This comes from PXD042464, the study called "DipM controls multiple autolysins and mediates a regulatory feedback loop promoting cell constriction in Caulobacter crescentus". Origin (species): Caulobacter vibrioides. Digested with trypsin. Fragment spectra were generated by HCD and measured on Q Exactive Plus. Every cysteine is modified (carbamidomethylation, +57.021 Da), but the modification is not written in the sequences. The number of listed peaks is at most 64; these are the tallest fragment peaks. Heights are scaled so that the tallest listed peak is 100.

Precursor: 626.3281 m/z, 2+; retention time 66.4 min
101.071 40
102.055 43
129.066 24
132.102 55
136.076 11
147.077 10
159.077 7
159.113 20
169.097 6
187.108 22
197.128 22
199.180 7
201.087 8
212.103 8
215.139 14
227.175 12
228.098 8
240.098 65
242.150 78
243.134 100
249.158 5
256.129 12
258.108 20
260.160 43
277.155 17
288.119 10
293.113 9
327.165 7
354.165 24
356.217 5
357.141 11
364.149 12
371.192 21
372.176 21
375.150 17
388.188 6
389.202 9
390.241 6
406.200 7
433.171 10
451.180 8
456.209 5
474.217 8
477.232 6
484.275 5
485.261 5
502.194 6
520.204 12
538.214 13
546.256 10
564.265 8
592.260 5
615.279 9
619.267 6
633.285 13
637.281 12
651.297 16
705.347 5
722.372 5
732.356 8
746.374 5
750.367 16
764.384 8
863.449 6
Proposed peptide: VSSAEYLLEQL
Probability correct: 0.99
Modifications: none
Monoisotopic mass: 1250.6394 Da
Explained intensity: 61%
Cleavages seen: 7 of 10
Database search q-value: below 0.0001
From protein: Glutathione-dependent peroxiredoxin (CCNA_03505, A0A0H3CD91)
Taxon: Caulobacter vibrioides
Observed mass: 1250.642 Da
Fragment ions: 101.071 [immonium Q], 102.055 [immonium E], 132.102 [y1], 136.076 [immonium Y], 159.113 [a2], 169.097 [b2-18], 187.108 [b2], 242.150 [y2-18], 243.134 [y2-17], 256.129 [b3-18], 260.160 [y2], 288.119 [int SAE], 327.165 [b4-18], 356.217 [int LLE], 364.149 [int AEY], 371.192 [y3-18], 372.176 [y3-17], 375.150 [int SSAE], 389.202 [y3], 390.241 [int YLL], 451.180 [int SAEY], 456.209 [b5-18], 474.217 [b5], 477.232 [int AEYL], 484.275 [y4-18], 485.261 [y4-17], 619.267 [b6-18], 637.281 [b6], 722.372 [a7], 732.356 [b7-18], 750.367 [b7], 863.449 [b8]